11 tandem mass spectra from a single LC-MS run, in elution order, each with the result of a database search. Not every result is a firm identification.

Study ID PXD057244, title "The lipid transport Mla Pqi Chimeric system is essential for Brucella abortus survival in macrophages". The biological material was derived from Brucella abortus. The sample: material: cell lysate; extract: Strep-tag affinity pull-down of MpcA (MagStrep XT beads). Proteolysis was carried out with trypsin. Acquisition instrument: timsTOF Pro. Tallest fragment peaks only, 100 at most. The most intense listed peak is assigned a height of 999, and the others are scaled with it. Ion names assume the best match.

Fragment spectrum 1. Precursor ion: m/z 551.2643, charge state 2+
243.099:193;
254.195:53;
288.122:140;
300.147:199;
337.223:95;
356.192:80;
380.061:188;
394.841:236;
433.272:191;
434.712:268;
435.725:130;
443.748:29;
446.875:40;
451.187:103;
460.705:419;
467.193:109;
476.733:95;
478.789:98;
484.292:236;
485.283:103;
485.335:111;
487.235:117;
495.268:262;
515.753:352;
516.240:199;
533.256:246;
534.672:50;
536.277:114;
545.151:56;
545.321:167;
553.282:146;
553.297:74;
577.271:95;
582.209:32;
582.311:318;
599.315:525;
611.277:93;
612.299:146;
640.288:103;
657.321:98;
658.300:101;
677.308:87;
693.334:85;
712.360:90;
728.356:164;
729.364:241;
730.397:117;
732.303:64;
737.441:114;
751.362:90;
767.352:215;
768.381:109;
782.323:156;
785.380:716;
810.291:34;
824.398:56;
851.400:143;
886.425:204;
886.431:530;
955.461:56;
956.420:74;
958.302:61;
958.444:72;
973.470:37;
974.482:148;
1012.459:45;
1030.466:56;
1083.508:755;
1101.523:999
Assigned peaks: {"y4": 484.292, "y5 +N[Deamidated]": 599.315, "y6 +E": 728.356, "y7 +G": 785.380, "y8 +T": 886.425, "y9 +S": 973.470, "y9++": 487.235, "y10 +G": 1030.466, "y10++": 515.753, "y8-H2O++": 434.712, "y9-H2O": 955.461, "y9-NH3": 956.420, "y10-H2O": 1012.459, "parent": 1101.523, "int(TGE)": 288.122}
Peptide call: AGSTGEN[Deamidated]SLHK
Assignment confidence: 0.98
PTMs: deamidation on N7
Error: +3.8 ppm

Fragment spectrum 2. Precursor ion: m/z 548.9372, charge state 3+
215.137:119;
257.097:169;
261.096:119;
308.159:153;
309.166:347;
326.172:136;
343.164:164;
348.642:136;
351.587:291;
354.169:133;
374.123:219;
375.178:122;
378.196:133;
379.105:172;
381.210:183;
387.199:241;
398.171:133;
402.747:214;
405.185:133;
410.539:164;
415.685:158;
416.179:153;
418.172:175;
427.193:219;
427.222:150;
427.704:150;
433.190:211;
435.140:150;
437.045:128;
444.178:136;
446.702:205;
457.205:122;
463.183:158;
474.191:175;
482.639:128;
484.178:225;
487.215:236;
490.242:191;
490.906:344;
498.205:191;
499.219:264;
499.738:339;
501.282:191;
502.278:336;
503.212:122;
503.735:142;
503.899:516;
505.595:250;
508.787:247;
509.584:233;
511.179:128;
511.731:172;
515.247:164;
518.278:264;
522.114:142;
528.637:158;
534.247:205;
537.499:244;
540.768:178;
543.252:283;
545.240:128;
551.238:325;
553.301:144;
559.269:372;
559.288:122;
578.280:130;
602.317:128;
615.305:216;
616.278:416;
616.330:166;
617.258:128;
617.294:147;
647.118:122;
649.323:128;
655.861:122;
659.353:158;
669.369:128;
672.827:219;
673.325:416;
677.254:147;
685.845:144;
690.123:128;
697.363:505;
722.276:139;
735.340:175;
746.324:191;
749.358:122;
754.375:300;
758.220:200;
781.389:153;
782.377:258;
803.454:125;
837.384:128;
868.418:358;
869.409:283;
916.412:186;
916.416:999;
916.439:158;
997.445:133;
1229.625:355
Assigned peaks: no ion series assigned
Peptide call: unidentified

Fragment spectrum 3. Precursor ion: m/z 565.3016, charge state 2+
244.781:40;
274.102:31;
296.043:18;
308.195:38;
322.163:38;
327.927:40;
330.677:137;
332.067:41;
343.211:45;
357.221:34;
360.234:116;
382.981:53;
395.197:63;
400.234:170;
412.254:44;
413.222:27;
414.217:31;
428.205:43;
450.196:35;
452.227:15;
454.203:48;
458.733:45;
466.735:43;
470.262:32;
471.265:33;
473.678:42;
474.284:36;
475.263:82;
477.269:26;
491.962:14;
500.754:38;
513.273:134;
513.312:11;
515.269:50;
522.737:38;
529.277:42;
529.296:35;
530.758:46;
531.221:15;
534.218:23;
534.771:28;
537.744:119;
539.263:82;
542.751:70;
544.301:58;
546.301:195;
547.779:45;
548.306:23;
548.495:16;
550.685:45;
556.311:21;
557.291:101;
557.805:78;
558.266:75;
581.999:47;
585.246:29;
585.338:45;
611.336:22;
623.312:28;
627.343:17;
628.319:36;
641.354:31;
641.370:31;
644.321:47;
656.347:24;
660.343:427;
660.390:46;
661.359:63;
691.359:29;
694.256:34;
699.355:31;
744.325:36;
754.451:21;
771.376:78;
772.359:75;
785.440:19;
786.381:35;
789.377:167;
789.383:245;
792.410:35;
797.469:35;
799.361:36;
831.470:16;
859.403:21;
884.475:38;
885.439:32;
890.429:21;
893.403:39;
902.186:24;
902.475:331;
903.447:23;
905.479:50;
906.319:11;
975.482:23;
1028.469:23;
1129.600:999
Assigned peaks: {"y3 +GKR": 360.234, "y4 +N[Deamidated]": 475.263, "y5 +A": 546.301, "y6 +N": 660.343, "y6++": 330.677, "y7 +E": 789.383, "y7++": 395.197, "y8 +L": 902.475, "b4": 470.262, "y3-NH3": 343.211, "y5-NH3": 529.277, "y6-NH3++": 322.163, "y7-H2O": 771.376, "y7-NH3": 772.359, "y8-NH3": 885.439, "parent": 1129.600}
Peptide call: NLLENAN[Deamidated]GKR
Assignment confidence: 0.99
PTMs: deamidation on N7
Error: -0.1 ppm

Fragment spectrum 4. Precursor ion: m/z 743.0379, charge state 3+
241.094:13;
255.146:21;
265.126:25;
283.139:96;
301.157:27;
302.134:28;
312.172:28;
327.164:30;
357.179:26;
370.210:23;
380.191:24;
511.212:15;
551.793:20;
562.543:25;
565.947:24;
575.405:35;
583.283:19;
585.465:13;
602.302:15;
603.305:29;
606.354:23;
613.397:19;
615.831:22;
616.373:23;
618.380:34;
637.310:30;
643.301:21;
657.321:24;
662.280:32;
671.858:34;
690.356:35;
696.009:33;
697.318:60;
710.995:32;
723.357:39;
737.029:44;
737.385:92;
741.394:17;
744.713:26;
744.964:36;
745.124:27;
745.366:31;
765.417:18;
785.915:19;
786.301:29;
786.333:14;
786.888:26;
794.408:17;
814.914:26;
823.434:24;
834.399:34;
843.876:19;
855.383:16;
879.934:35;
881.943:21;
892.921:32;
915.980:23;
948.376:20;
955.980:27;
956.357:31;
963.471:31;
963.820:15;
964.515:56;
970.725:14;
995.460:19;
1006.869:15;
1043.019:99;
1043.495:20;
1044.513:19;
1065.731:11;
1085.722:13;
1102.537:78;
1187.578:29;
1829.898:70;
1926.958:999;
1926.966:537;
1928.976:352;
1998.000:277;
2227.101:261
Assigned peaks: no ion series assigned
Peptide call: unknown

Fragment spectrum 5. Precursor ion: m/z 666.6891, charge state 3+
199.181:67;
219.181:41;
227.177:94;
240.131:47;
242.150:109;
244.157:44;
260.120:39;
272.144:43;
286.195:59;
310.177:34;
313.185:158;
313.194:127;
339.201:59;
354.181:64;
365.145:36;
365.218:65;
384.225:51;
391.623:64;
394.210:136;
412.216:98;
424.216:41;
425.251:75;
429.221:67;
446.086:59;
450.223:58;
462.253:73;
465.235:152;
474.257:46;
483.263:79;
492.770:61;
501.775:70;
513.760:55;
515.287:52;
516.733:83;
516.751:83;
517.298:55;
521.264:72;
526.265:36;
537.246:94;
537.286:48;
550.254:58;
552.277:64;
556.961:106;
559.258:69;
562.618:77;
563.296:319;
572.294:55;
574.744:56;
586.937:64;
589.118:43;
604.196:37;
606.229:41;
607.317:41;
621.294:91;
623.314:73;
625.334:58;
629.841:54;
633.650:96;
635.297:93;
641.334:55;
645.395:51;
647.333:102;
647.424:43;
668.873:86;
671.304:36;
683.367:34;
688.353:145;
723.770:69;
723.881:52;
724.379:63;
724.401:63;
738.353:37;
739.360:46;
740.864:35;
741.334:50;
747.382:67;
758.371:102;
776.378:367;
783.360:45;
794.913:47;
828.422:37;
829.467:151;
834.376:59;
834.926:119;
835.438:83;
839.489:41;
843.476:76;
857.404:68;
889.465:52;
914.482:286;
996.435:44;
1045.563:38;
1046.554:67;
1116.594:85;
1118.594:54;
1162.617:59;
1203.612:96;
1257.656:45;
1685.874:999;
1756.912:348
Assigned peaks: {"y5": 517.298, "y6 +K": 645.395, "y10": 1045.563, "y11 +A": 1116.594, "y12 +S": 1203.612, "y14++ +TA": 688.353, "y15++ +A": 723.881, "y17++ +AA": 794.913, "y18 +P": 1685.874, "y19 +A": 1756.912, "y20++ +A": 914.482, "b3 +AVA": 242.150, "b4 +A": 313.185, "b9": 724.401, "y18-NH3++": 834.926, "int(VAAP)": 339.201, "int(PSKA)": 384.225, "y15++ M+1": 724.379}
Peptide call: AVAAPAAATASASEPSKADLAK
Assignment confidence: 0.99
PTMs: none
Error: +1.3 ppm
Termini: one end was not made by the enzyme

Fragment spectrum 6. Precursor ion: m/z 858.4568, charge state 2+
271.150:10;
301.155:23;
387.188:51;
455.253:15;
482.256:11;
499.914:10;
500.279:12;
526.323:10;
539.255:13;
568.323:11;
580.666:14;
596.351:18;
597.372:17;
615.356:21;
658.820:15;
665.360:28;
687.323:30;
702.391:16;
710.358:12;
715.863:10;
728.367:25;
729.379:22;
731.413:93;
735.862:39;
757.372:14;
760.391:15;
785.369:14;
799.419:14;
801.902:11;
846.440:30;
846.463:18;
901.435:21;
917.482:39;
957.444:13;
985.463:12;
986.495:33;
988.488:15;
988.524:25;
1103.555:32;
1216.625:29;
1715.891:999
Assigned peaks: {"y7": 731.413, "y8 +N[Deamidated]": 846.440, "y9 +A": 917.482, "y10 +A": 988.524, "y11 +D": 1103.555, "y12 +L": 1216.625, "y13++ +L": 665.360, "y16++ +SGE": 801.902, "b4": 387.188, "b5 +L": 500.279, "b8 +LDA": 799.419, "b15++": 735.862, "b5-H2O": 482.256, "parent": 1715.891}
Peptide call: LSGELLDAAN[Deamidated]NRGSAVK
Assignment confidence: 0.98
PTMs: deamidation on N10
Error: +8.2 ppm

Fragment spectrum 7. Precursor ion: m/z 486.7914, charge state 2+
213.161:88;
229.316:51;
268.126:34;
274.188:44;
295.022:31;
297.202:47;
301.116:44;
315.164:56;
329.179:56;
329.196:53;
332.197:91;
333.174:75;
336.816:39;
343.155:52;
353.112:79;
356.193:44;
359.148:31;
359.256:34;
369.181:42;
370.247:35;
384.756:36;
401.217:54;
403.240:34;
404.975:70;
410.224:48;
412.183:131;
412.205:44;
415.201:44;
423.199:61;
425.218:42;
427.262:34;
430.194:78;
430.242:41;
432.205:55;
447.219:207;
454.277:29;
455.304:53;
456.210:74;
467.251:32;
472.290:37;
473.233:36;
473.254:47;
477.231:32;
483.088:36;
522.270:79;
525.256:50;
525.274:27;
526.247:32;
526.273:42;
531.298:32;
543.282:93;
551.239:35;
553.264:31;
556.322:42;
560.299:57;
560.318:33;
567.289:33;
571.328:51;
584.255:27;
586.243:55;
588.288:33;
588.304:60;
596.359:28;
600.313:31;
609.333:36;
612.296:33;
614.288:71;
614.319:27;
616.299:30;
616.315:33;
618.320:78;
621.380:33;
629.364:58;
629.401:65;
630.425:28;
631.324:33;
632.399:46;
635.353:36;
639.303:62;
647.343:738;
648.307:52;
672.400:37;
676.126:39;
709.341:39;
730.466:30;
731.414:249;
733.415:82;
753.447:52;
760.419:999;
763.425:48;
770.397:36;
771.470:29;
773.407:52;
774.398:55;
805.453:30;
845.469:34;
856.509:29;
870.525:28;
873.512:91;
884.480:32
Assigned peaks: {"y3 +NAK": 332.197, "y4 +N[Deamidated]": 447.219, "y5 +L": 560.299, "y6 +S": 647.343, "y7 +L": 760.419, "y8 +L": 873.512, "b2 +VL": 213.161, "y3-NH3": 315.164, "y4-NH3": 430.194, "y5-NH3": 543.282, "int(N[Deamidated]NA)": 301.116}
Peptide call: VLLSLN[Deamidated]NAK
Assignment confidence: 0.85
Other possibilities: VLLSLNN[Deamidated]AK (confidence 0.15)
The site of the modification is ambiguous.
PTMs: deamidation on N6
Error: +3.2 ppm

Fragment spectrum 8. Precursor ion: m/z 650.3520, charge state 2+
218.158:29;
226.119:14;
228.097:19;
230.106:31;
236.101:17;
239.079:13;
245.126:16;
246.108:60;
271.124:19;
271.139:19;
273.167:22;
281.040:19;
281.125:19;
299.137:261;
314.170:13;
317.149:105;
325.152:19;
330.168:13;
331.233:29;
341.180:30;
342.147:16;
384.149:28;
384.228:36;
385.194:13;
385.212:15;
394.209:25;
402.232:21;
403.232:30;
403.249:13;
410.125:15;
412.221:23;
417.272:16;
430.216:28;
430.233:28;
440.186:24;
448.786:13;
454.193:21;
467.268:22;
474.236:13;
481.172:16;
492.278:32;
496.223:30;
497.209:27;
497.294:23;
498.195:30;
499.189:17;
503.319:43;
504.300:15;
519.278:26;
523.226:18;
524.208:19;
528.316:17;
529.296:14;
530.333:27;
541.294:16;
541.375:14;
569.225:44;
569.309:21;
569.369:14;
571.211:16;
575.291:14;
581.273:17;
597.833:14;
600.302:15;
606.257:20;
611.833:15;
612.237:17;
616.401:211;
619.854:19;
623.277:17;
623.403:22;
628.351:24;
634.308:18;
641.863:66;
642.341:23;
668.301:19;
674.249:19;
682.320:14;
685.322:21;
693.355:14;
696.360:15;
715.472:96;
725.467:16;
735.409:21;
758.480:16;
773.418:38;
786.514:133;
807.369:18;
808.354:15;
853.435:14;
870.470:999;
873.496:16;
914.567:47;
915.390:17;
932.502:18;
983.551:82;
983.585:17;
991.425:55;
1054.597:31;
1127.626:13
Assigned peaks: {"y4": 530.333, "y6 +QD": 773.418, "y7 +P": 870.470, "y8 +I": 983.551, "y8++": 492.278, "y9 +A": 1054.597, "b3 +SAS": 246.108, "b4 +A": 317.149, "b5 +I": 430.233, "y7-NH3": 853.435, "y9-NH3++": 519.278, "y11-H2O++": 597.833, "b3-H2O": 228.097, "b4-H2O": 299.137, "b5-H2O": 412.221, "int(PQ)": 226.119, "int(PQDELL)": 696.360}
Peptide call: SASAIPQDELLR
Assignment confidence: 0.70

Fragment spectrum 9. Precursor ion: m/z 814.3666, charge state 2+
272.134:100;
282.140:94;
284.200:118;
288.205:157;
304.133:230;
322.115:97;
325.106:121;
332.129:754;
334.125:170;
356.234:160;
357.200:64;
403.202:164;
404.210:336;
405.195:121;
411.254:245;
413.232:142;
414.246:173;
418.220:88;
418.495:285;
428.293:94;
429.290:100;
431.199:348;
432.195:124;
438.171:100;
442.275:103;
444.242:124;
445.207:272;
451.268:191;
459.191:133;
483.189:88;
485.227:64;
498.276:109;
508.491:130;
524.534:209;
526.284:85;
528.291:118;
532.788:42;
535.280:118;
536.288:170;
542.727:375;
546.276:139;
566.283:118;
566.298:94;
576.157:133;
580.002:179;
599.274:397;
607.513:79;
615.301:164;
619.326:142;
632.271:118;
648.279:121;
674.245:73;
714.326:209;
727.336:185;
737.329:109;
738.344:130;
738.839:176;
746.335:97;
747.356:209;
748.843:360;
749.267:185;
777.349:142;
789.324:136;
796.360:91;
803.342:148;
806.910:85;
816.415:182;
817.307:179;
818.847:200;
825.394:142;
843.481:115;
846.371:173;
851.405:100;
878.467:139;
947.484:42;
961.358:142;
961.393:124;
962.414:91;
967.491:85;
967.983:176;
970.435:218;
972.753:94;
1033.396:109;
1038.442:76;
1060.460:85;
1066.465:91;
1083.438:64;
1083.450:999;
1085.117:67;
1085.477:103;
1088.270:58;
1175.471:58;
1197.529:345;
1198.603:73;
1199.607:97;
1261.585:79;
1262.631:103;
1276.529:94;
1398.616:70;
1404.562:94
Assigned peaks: {"y2 +IR": 288.205, "y3 +Y": 451.268, "y4 +D": 566.298, "y9++": 542.727, "y10 +L": 1197.529, "y10++": 599.274, "y13++ +AEV": 748.843, "b3 +MAE": 332.129, "b4 +V": 431.199, "b7 +LN[Deamidated]S": 746.335, "y6-H2O": 777.349, "a3": 304.133, "a4": 403.202}
Peptide call: MAEVLN[Deamidated]SSNDDYIR
Assignment confidence: 0.50
Other possibilities: MAEVLNSSN[Deamidated]DDYIR (confidence 0.45)
The site of the modification is ambiguous.

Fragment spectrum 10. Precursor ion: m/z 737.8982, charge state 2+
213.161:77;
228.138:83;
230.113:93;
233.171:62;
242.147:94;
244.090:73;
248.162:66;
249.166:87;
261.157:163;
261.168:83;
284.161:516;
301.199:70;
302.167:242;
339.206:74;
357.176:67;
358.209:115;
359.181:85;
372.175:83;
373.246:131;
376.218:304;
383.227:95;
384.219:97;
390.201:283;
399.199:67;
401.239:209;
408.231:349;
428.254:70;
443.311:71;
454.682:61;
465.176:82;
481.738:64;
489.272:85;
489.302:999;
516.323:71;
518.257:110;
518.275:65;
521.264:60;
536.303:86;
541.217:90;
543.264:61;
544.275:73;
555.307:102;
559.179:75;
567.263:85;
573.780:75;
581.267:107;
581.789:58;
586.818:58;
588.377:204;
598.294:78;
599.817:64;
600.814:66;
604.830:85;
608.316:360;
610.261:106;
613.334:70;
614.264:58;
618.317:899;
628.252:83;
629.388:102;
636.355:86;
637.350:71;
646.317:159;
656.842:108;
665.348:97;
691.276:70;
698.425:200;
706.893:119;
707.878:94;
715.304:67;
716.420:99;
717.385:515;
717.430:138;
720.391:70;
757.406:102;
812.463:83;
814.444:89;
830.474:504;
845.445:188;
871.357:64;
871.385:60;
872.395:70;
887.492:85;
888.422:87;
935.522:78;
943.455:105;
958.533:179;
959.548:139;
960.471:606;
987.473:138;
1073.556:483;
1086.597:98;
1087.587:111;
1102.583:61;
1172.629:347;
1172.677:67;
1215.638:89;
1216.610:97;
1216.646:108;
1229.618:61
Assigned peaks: {"y5": 618.317, "y6 +V": 717.385, "y7 +Q": 845.445, "y8 +D": 960.471, "y9 +L": 1073.556, "y10 +V": 1172.629, "y10++": 586.818, "y11++ +V": 636.355, "b3 +TTV": 302.167, "b4 +V": 401.239, "b7 +LDQ": 757.406, "y8-NH3": 943.455, "b3-H2O": 284.161, "b4-H2O": 383.227, "a4": 373.246, "int(LDQ)": 357.176}
Peptide call: TTVVLDQVSENIR picked at isotope +1
Assignment confidence: 0.99
PTMs: none

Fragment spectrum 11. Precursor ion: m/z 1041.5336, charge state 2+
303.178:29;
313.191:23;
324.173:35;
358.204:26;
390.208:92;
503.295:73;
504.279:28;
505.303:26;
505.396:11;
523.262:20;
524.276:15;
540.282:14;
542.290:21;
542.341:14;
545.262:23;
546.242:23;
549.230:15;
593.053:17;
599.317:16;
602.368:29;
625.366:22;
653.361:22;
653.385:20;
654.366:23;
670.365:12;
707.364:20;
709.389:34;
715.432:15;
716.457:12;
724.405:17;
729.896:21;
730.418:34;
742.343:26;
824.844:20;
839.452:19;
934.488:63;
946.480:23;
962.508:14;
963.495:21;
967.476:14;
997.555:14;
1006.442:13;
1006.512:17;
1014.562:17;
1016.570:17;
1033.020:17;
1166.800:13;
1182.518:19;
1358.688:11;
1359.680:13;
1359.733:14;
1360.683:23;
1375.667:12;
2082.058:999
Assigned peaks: {"y3 +GAR": 303.178, "y4 +S": 390.208, "y5 +I": 503.295, "y6 +V": 602.368, "y11": 1014.562, "y14 +NDN[Deamidated]": 1358.688, "y20++": 962.508, "b6": 540.282, "b7 +I": 653.361, "b8 +A": 724.405, "b13": 1182.518, "y11-NH3": 997.555, "b8-NH3": 707.364, "a7": 625.366, "parent-NH3++": 1033.020, "parent": 2082.058, "y14 M+1": 1359.680}
Peptide call: ASGPVQIANDN[Deamidated]GGGQLVISGAR
Assignment confidence: 0.75
Other possibilities: ASGPVQIAN[Deamidated]DNGGGQLVISGAR (confidence 0.15)
The site of the modification is ambiguous.